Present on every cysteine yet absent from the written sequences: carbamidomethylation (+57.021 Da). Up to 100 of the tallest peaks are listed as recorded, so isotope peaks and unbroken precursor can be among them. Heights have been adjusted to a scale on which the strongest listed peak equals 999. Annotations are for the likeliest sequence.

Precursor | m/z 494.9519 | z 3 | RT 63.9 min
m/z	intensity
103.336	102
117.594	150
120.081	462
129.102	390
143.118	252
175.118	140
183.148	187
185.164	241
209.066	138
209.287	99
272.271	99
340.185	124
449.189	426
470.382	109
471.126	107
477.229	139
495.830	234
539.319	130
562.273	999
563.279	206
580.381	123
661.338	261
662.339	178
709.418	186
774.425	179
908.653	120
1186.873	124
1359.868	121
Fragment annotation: 175.118 y1, 449.189 y3, 562.273 y4, 661.338 y5, 774.425 y6, 580.381 b6, 709.418 b7, 143.118 a2, 340.185 internal PLE, 563.279 y4 iso1, 662.339 y5 iso1
Match: GIKAPLELVLCNR, 0.99
Elemental formula: C65H115N19O18S
Calculated mass: 1481.8388 Da
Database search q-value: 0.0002
Neutral mass: 1481.834 Da
Order not shown by the fragments: G1-L6, C11-N12

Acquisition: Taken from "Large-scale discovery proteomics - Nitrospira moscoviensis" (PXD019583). The material is from Nitrospira moscoviensis. Sample details: run type: fraction series; strain: M-1; genome: NZ_CP011801.1; material: cells; medium: NOB mineral salts medium with nitrite; setting: membrane bioreactor, steady state; extract: soluble protein fraction, high pH reversed-phase fractionated; fraction: high pH fraction 7. Protease: trypsin. Analysis was carried out on Q Exactive.